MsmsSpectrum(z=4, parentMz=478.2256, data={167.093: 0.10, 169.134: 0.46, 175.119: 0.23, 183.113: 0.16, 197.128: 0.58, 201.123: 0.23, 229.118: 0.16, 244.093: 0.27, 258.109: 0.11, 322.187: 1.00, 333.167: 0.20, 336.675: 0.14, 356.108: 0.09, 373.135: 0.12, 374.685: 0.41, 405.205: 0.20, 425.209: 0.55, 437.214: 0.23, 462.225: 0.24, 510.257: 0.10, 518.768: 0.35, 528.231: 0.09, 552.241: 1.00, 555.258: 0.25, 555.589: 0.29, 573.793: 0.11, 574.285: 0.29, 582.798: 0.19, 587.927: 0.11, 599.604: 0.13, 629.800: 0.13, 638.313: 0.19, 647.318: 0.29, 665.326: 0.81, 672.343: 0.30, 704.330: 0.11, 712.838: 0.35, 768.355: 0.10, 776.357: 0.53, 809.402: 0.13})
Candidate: LDQEMEQLNHH(cam)TTTR
Est. probability: 0.70
Fragment assignments:
m/z 175.119: y_1
m/z 201.123: a_2
m/z 229.118: b_2
m/z 336.675: y_5++
m/z 373.135: internal-DQE
m/z 405.205: y_6++
m/z 462.225: y_7++
m/z 510.257: y_8-NH3++
m/z 518.768: y_8++
m/z 573.793: y_9-H2O++
m/z 574.285: y_9-NH3++
m/z 582.798: y_9++
m/z 599.604: y_14+++
m/z 638.313: y_10-H2O++
m/z 647.318: y_10++
m/z 672.343: y_5
m/z 704.330: y_11-NH3++
m/z 712.838: y_11++
m/z 768.355: y_12-H2O++
m/z 809.402: y_6

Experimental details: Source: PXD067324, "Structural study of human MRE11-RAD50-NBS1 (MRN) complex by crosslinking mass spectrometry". Sample species: Homo sapiens. Recorded for this sample: material: purified recombinant MRN complex with ATM and DNA; strain: Expi293F (expression host); treatment: BS3 crosslinking with 80 bp dsDNA, ATP and ATM; extract: in-gel trypsin digest. Digestion: trypsin. Tandem mass spectra were obtained on Orbitrap Exploris 480. The software merged each recognised isotope cluster into one peak at charge 1.